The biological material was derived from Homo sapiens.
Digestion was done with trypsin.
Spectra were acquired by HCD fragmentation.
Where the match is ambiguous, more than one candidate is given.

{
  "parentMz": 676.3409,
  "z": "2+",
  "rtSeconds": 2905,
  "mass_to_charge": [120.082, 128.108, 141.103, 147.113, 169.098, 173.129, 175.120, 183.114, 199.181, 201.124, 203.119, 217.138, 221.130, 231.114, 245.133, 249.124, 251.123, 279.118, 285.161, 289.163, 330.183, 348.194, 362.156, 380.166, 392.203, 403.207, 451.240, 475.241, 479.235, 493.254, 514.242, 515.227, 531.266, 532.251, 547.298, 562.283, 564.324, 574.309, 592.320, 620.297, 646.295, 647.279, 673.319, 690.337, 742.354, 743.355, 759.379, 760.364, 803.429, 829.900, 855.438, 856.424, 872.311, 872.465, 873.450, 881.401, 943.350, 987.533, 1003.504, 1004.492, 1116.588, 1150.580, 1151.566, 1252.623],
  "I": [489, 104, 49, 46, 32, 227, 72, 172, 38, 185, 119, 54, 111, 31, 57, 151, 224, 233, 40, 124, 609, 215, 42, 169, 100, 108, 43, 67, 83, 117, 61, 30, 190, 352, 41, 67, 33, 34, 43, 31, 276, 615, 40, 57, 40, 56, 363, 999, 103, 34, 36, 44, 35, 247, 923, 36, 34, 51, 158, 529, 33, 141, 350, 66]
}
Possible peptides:
* VTFMLLDQ(+0.98)NNR: highly likely, 95%
PTMs: deamidation on Q8
Elemental formula: C58H94N16O19S
Calculated monoisotopic mass: 1350.6602 Da
Backbone bonds with an ion: 9 of 10
Protein match: TNF receptor-associated factor 1 (TRAF1, Q13077)
Protein positions: 345-355
Observed mass: 1350.667 Da
Order taken from the database: V1-T2
Ions assigned:
- immonium F, 120.08
- a2, 173.13
- y1, 175.12
- b2-H2O, 183.11
- b2, 201.12
- int ML-CO, 217.14
- int TF-CO, 221.13
- int TF-H2O, 231.11
- int ML, 245.13
- int TF, 249.12
- int FM-CO, 251.12
- int FM, 279.12
- y2, 289.16
- b3-H2O, 330.18
- b3, 348.19
- int TFM-H2O, 362.16
- int TFM, 380.17
- int FML, 392.20
- y3, 403.21
- a4, 451.24
- b4, 479.24
- int TFML, 493.25
- y4-H2O, 514.24
- y4-NH3, 515.23
- y4, 532.25
- a5, 564.32
- b5-H2O, 574.31
- b5, 592.32
- y5, 647.28
- y6-H2O, 742.35
- y6, 760.36
- y7-H2O, 855.44
- y7-NH3, 856.42
- y7, 873.45
- y8, 1004.49
- y9, 1151.57